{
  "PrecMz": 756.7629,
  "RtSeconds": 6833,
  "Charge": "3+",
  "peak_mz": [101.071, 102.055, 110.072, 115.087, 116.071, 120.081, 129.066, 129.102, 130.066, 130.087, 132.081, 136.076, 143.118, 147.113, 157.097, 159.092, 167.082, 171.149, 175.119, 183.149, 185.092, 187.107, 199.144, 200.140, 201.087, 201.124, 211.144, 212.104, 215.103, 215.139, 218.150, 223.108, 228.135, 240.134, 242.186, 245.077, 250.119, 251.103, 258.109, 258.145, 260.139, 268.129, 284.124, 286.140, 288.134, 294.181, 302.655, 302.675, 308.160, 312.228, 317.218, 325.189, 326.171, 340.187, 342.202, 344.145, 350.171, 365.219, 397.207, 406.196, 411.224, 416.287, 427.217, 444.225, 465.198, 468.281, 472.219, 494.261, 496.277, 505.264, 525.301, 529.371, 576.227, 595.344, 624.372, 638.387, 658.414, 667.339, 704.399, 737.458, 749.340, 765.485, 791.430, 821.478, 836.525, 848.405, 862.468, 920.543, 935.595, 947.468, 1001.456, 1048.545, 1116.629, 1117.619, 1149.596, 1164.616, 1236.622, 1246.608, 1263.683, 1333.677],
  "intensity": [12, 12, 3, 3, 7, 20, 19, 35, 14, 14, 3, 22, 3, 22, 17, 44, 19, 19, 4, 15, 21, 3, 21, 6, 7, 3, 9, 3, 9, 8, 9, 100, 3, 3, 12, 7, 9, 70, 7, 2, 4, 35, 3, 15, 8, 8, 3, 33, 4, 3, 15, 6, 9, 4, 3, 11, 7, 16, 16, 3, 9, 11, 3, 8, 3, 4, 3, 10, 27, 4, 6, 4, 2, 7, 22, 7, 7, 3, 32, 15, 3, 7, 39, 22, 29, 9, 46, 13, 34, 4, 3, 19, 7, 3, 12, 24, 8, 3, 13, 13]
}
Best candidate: VVLKPIDAVPSTWASPLEAFK
Probability: 0.99
Not ruled out: none in contention
Formula: C108H170N24O29
Theoretical neutral mass: 2267.2566 Da
Matched intensity: 43%
Neutral mass: 2267.267 Da
Order not fixed by the main ion series: K4-D7, P16-L17
Peak assignments: 102.055 imm E, 120.081 imm F, 129.102 y(1)-H2O, 130.087 y(1)-NH3, 147.113 y(1), 159.092 imm W, 171.149 a(2), 199.144 b(2), 286.140 internal-DAV, 294.181 y(2), 312.228 b(3), 317.218 b(6)-NH3 2+, 326.171 internal-PID, 340.187 internal-PLE, 365.219 y(3), 397.207 internal-PIDA, 411.224 internal-PLEA, 427.217 internal-SPLE, 472.219 internal-PSTW, 494.261 y(4), 496.277 internal-PIDAV, 667.339 y(12) 2+, 704.399 y(6), 765.485 b(7), 791.430 y(7), 836.525 b(8), 862.468 y(8), 935.595 b(9), 1048.545 y(9), 1149.596 y(10), 1236.622 y(11), 1333.677 y(12)

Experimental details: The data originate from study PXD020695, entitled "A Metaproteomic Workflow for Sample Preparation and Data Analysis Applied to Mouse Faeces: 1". The sample: organism: mouse gut metagenome; material: faeces. Peptides were generated by digestion with trypsin. Mass spectrometer: Q Exactive HF. Fragmentation method: HCD.